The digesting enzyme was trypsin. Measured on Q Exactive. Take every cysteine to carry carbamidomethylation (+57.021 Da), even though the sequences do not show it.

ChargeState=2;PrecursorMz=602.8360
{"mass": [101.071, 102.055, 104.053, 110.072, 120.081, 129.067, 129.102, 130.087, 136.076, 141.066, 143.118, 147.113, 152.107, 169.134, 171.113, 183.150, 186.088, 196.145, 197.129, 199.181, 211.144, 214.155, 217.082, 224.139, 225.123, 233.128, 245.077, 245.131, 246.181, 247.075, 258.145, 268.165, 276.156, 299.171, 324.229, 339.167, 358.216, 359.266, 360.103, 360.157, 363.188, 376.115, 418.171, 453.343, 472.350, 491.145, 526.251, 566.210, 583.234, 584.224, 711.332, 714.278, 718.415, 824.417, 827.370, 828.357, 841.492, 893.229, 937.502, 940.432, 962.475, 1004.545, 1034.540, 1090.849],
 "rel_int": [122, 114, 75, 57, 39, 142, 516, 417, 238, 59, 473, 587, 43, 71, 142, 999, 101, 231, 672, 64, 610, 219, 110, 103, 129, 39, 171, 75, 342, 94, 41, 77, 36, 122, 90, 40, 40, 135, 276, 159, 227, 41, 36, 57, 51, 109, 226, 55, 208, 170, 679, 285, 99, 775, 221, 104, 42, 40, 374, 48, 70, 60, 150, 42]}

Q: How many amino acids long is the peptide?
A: It has 11 residues.

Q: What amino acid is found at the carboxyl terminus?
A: Lysine, symbol K.

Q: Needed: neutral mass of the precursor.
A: The calculation (m/z − 1.00728) × 2 returns 1203.657 Da.

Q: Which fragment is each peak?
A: 147.113 is y1, 276.156 is y2, 363.188 is y3, 526.251 is y4, 711.332 is y6, 824.417 is y7, 937.502 is y8, 171.113 is b2, 268.165 is b3, 129.102 is y1-H2O, 130.087 is y1-NH3, 258.145 is y2-H2O, 143.118 is a2, 299.171 is internal LGQ, 324.229 is internal IPL, 101.071 is imm. Q, 102.055 is imm. E, 136.076 is imm. Y

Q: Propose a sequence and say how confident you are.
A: GIPLLGQYSEK, probability 0.99

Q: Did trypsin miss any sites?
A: None present.

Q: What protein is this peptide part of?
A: Uncharacterized protein (TPE_0893, S6A885, Treponema pedis), residues 298 to 308.

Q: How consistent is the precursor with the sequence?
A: Compared with the calculated m/z (602.8322), the error amounts to +6.2 ppm.